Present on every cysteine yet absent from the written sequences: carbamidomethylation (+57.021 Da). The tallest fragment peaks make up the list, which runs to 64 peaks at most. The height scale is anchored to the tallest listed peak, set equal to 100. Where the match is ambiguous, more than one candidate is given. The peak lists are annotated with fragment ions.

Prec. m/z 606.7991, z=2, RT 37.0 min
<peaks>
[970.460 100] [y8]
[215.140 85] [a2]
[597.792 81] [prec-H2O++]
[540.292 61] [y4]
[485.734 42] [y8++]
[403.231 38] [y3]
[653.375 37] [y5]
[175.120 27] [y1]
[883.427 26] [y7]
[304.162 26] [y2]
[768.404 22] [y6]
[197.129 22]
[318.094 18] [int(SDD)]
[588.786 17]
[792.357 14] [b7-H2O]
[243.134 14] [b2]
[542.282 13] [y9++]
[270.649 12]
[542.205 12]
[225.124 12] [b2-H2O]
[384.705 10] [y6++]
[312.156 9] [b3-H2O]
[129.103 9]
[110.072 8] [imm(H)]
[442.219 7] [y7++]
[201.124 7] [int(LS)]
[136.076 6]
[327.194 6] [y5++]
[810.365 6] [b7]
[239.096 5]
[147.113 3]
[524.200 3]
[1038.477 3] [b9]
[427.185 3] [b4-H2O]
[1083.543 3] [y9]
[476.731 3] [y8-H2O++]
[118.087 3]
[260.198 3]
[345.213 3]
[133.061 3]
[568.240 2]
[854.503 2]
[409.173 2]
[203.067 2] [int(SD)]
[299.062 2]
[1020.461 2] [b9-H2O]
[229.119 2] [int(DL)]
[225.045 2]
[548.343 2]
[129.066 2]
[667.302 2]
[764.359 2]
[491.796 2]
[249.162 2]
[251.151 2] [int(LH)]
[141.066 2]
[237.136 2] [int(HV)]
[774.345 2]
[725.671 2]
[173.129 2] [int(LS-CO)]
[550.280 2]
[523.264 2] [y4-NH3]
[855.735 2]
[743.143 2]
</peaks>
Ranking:
1. ELSDDLHVER | 99%
Theoretical neutral mass: 1211.5782 Da
Precursor error: +4.5 ppm
Explained intensity: 84%
Source protein: Large ribosomal subunit protein mL55 (MRPL55, Q7Z7F7)
Location: 109-118
Species: Homo sapiens
Residues the ladder does not order: none

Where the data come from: Species of origin: Homo sapiens. Fragmented using HCD.